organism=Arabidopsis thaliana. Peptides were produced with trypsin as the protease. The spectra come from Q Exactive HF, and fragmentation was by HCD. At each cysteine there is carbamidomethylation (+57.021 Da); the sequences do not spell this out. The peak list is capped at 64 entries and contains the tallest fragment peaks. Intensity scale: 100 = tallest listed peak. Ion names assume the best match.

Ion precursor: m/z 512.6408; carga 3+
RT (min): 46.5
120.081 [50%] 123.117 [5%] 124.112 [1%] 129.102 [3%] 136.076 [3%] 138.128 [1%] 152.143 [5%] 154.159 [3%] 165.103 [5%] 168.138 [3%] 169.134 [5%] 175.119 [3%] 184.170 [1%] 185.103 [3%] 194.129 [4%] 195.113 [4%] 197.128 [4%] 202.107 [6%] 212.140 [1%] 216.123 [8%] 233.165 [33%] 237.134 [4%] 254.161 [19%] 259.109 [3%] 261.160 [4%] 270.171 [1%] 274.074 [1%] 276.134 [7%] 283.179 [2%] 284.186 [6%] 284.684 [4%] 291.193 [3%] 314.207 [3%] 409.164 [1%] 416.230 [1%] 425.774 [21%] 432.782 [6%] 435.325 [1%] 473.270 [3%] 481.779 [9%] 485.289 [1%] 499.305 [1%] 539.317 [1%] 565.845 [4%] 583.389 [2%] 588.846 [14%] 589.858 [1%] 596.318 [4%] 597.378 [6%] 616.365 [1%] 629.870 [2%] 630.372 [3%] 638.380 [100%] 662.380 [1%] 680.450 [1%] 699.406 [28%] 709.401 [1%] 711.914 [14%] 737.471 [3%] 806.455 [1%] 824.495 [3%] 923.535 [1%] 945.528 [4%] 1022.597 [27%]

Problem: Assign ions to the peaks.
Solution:
- y3+, 314.207
- y5+, 583.389
- y6+, 680.450
- y7+, 737.471
- y8+, 824.495
- y10+, 1022.597
- y11++, 589.858
- y12++, 638.380
- y13++, 711.914
- b2+, 261.160
- y12-NH3++, 629.870
- a2+, 233.165
- int PV-CO, 169.134
- int PV, 197.128
- int PR, 254.161
- int PRPTSG, 596.318
- imm(F), 120.081
- y12-NH3++ iso1, 630.372

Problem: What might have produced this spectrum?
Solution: IFPRPTSGPLRPVV - confident, 99%

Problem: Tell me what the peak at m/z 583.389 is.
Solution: m/z 583.389 is y5+: the last 5 residues (LRPVV), charge 1+.

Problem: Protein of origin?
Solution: Large ribosomal subunit protein eL13z (RPL13B, P41127), residues 44 to 57 (not unique: other genes encoding it, 5).

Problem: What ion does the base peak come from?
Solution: The signal at m/z 638.380 is annotated y12++: the last 12 residues (PRPTSGPLRPVV), charge 2+.